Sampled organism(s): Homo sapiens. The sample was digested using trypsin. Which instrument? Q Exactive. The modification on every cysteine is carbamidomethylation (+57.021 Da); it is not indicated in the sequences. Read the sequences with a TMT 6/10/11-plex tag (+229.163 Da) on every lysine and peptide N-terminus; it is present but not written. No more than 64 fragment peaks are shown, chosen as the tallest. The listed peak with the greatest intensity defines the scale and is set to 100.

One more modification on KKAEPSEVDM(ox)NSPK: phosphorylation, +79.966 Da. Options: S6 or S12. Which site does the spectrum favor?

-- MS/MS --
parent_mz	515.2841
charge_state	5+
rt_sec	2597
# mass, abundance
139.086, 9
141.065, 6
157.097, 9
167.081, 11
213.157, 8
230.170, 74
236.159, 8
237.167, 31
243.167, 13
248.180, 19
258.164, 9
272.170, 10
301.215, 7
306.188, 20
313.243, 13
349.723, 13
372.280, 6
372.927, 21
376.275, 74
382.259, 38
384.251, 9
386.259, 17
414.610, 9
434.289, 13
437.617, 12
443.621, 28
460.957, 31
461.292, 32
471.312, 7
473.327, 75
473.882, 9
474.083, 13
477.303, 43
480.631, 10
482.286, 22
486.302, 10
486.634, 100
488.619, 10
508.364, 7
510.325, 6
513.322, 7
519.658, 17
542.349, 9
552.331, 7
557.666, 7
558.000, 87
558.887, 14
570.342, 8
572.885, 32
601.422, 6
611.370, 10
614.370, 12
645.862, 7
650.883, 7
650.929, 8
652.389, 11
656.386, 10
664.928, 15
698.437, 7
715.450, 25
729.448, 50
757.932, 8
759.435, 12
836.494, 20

KKAEPSEVDM(ox)NS(ph)PK, with S12 as the site. The assignment to S12 agrees with b7+++ at 486.634, b9+++ at 558.000 and b7++ at 729.448, while the assignment to S6 does not.

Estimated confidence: secure, 99%
Annotation:
mz,ion
376.275,y1+
473.327,y2+
237.167,y2++
508.364,b3++
572.885,b4++
382.259,b4+++
414.610,b5+++
664.928,b6++
443.621,b6+++
729.448,b7++
486.634,b7+++
519.658,b8+++
836.494,b9++
558.000,b9+++
542.349,y3-H3PO4+
656.386,y4-H3PO4+
230.170,cleaved tag